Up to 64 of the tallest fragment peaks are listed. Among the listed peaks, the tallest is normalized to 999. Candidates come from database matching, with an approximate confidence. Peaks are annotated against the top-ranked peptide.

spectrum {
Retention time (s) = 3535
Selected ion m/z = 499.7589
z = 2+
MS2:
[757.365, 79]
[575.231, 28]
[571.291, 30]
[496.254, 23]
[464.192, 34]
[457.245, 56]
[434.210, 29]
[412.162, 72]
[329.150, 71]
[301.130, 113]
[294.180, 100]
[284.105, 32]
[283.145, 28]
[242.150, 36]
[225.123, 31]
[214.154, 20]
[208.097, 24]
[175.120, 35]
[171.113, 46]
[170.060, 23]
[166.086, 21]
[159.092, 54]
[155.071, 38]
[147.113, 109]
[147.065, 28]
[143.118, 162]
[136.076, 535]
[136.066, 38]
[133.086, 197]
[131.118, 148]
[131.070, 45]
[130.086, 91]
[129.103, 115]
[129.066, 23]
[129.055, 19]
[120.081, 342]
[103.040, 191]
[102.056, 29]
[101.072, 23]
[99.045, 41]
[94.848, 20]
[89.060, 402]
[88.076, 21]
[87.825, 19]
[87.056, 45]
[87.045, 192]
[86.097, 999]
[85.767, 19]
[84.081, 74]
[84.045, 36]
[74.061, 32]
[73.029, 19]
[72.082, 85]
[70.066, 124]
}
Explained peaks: 147.113: y1; 294.180: y2; 457.245: y3; 571.291: y4; 757.365: y5; 242.150: b2; 129.103: y1-H2O; 130.086: y1-NH3; 225.123: b2-NH3; 214.154: a2; 301.130: internal WN; 464.192: internal WNY; 84.045: imm Q-NH3; 84.081: imm K-NH3; 86.097: imm L/I; 87.056: imm N; 101.072: imm Q; 120.081: imm F; 136.076: imm Y; 159.092: imm W
Candidates:
1. IQWNYFK, probability 0.95
Formula: C50H67N11O11; Calculated monoisotopic mass: 997.5022 Da; Error: +1.1 ppm; Share of listed intensity explained: 56%; Bond coverage: 5 of 6; Residues whose order the peaks leave open: I1-Q2

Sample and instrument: The enzyme used for digestion was trypsin. The mass spectrometer used was Q Exactive, with HCD as the fragmentation method.